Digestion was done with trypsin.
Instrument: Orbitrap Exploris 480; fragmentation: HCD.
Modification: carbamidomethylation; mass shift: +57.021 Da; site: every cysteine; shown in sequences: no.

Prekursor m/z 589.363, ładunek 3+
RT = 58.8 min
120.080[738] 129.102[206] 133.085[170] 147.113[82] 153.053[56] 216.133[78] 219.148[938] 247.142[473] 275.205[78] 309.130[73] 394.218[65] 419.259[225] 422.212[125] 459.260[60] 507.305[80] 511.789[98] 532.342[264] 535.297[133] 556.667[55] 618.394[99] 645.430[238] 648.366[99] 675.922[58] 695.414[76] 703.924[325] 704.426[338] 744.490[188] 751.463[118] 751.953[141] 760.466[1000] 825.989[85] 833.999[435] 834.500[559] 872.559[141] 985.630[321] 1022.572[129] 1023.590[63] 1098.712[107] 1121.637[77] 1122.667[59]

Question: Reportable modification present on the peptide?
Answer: No, none to report.

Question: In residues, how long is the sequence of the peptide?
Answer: 16 amino acid residues.

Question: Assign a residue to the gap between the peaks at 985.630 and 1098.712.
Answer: The peaks are 113.082 apart, matching leucine or isoleucine (L/I) with residue mass 113.084.

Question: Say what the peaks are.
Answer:
y1 147.11
y2 275.21
y4 419.26
y5 532.34
y6 645.43
y7 744.49
y8 872.56
y9 985.63
y10 1098.71
y11++ 618.39
y13++ 703.92
y14++ 760.47
y15++ 834.00
b2 247.14
b9 1022.57
b9++ 511.79
b10 1121.64
y1-H2O 129.10
y13-NH3++ 695.41
y14-H2O++ 751.46
y14-NH3++ 751.95
a2 219.15
SK internal 216.13
GNH internal 309.13
LGNH internal 422.21
imm(F) 120.08
y13++ isotope 704.43
y15++ isotope 834.50

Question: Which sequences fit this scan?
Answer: VFLGNHIIQVLLGSKK
Assignment confidence: 0.99

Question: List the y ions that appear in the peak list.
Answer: y1, y2, y4, y5, y6, y7, y8, y9, y10, y11, y13, y14 and y15.

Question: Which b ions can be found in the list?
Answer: b2, b9 and b10.